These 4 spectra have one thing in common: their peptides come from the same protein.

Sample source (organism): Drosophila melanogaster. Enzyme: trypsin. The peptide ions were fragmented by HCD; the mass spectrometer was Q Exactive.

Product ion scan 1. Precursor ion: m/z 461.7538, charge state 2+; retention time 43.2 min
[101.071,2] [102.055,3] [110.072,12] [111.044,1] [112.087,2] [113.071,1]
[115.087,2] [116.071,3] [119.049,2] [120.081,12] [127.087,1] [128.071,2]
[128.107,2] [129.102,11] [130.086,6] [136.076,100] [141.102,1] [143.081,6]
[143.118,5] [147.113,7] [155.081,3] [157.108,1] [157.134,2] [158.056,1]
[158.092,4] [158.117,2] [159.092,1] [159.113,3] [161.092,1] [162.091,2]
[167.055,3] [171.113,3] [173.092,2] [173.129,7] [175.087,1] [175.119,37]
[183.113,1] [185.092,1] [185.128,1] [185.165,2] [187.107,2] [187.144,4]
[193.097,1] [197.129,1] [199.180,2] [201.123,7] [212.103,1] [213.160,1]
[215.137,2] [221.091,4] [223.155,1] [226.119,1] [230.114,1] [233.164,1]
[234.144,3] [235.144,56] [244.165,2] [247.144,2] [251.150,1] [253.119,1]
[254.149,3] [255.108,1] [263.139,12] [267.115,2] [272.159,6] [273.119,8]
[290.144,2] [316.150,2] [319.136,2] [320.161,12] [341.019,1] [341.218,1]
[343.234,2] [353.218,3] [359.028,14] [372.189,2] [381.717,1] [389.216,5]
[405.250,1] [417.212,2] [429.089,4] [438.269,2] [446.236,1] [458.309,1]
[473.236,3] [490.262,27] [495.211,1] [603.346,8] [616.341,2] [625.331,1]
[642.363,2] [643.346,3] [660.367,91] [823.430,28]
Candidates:
1. VYGITVDR, 99%
Peaks accounted for:
  112.087 R-17 immonium
  136.076 Y immonium
  143.118 int GI-28
  157.108 y1-18
  158.092 y1-17
  171.113 int GI
  173.129 int TV-28
  175.119 y1
  183.113 int TV-18
  187.144 int IT-28
  193.097 int YG-28
  197.129 int IT-18
  201.123 int TV
  215.137 int IT
  221.091 int YG
  235.144 a2
  254.149 int GIT-18
  263.139 b2
  272.159 int GIT
  273.119 y2-17
  290.144 y2
  316.150 int TVD
  320.161 b3
  372.189 y3-17
  389.216 y3
  473.236 y4-17
  490.262 y4
  603.346 y5
  642.363 y6-18
  643.346 y6-17
  660.367 y6
  823.430 y7

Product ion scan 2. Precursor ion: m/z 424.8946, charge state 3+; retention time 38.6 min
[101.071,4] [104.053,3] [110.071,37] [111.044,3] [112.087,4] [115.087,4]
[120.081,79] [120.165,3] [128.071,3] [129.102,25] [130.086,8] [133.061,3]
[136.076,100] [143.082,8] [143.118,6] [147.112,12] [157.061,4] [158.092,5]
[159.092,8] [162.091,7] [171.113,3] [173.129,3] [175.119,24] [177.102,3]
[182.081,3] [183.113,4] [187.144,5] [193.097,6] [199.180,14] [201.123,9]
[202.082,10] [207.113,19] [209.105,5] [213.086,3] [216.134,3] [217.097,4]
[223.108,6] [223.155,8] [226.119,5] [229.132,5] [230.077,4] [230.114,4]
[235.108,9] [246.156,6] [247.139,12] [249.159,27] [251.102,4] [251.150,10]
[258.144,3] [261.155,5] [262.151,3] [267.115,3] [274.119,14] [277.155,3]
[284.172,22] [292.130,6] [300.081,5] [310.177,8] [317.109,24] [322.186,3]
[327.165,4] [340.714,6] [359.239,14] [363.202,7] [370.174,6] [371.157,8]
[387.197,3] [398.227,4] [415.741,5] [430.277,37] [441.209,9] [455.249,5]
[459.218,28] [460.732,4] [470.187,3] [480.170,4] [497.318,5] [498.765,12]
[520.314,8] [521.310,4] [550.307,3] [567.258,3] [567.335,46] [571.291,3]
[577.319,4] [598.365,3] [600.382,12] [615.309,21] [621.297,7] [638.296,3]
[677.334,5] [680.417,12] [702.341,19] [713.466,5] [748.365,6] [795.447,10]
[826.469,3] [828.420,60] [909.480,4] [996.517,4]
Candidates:
1. LYSNDIHAIAR, 99%
Peaks accounted for:
  110.071 H immonium
  112.087 R-17 immonium
  136.076 Y immonium
  158.092 y1-17
  175.119 y1
  229.132 y2-17
  246.156 y2
  249.159 a2
  277.155 b2
  284.172 y5(2+)
  317.109 int SND
  322.186 int IHA
  340.714 y6(2+)
  359.239 y3
  387.197 y10(3+)
  398.227 y7(2+)
  430.277 y4
  455.249 y8(2+)
  480.170 int YSND
  498.765 y9(2+)
  550.307 y5-17
  567.335 y5
  571.291 y10-18(2+)
  680.417 y6
  795.447 y7
  996.517 y9

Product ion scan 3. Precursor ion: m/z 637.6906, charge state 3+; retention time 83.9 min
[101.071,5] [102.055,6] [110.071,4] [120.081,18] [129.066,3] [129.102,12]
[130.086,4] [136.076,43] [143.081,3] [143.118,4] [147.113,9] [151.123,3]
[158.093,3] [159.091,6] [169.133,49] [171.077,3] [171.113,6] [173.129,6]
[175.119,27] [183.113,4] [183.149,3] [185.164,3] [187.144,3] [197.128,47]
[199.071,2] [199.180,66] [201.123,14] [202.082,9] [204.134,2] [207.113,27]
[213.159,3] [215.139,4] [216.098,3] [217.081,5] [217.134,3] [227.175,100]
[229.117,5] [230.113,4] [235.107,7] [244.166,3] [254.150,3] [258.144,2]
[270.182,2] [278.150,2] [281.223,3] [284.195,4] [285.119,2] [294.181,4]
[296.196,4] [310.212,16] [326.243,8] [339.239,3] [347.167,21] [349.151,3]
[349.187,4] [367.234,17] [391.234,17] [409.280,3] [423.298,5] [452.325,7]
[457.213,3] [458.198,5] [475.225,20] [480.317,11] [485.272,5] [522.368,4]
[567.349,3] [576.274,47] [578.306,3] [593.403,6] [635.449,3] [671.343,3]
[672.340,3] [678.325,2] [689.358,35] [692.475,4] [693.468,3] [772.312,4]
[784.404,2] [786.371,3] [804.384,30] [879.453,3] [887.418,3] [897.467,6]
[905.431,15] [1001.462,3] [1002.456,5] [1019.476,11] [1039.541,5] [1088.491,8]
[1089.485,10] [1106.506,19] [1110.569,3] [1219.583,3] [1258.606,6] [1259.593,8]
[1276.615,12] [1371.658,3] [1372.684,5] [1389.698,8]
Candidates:
1. LLVPVLGLSNTDLTQGDR, 99%
Peaks accounted for:
  101.071 Q immonium
  143.118 int LG-28
  158.093 y1-17
  169.133 int VP-28
  171.113 int LG
  173.129 int LS-28
  175.119 y1
  183.113 int LS-18
  185.164 int LV-28
  187.144 int LT-28
  197.128 int VP
  199.071 int TD-18
  199.180 a2
  201.123 int LS
  202.082 int SN
  213.159 int LV
  215.139 int LT
  216.098 int NT
  217.081 int TD
  227.175 b2
  229.117 int DL
  230.113 int TQ
  258.144 int GLS
  270.182 int VLG
  284.195 int LGL
  296.196 int VPV
  310.212 int LVP
  326.243 b3
  347.167 y3
  367.234 int PVLG
  409.280 int LVPV
  423.298 b4
  457.213 y4-18
  458.198 y4-17
  475.225 y4
  480.317 int PVLGL
  522.368 b5
  567.349 int PVLGLS
  576.274 y5
  635.449 b6
  671.343 y6-18
  689.358 y6
  692.475 b7
  784.404 y15-18(2+)
  786.371 y7-18
  804.384 y7
  887.418 y8-18
  905.431 y8
  1001.462 y9-18
  1002.456 y9-17
  1019.476 y9
  1088.491 y10-18
  1089.485 y10-17
  1106.506 y10
  1219.583 y11
  1258.606 y12-18
  1259.593 y12-17
  1276.615 y12
  1389.698 y13

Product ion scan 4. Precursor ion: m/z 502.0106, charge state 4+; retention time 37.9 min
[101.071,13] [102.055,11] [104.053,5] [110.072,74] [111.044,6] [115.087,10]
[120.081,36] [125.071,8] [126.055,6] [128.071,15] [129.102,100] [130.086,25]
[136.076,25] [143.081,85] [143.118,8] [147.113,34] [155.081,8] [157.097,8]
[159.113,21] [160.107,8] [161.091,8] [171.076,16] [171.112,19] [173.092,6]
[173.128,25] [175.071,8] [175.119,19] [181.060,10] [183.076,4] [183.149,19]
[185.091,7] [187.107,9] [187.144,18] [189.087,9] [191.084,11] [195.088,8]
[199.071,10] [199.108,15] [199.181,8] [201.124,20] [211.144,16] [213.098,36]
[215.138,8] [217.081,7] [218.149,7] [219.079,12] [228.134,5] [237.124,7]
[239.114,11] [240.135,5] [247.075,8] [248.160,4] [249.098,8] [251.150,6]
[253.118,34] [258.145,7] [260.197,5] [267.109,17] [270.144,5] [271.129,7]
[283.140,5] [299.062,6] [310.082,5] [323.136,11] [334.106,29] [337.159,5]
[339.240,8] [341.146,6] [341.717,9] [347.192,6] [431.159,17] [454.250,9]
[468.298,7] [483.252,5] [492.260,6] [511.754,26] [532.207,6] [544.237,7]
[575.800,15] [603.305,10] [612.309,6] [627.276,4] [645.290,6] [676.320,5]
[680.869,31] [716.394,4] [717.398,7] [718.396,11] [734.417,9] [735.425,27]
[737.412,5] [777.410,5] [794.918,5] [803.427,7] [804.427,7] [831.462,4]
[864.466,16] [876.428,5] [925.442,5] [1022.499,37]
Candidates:
1. TPSMDIPIKPGQQHQAEK, 99%
Peaks accounted for:
  101.071 Q immonium
  102.055 E immonium
  104.053 M immonium
  110.072 H immonium
  129.102 y1-18
  130.086 y1-17
  147.113 y1
  171.112 a2
  199.108 b2
  258.145 a3
  283.140 int PGQ
  334.106 int SMD
  337.159 int HQA
  339.240 int PIK
  347.192 y3
  431.159 int PSMD
  454.250 y12(3+)
  492.260 b9(2+)
  511.754 y9(2+)
  532.207 b5
  575.800 y10(2+)
  612.309 y5
  627.276 b6-18
  645.290 b6
  676.320 int PGQQHQ
  680.869 y12(2+)
  737.412 y13(2+)
  794.918 y14(2+)
  925.442 y8
  1022.499 y9

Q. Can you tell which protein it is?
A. DNA-directed RNA polymerase I subunit RPA1 (RpI1, P91875).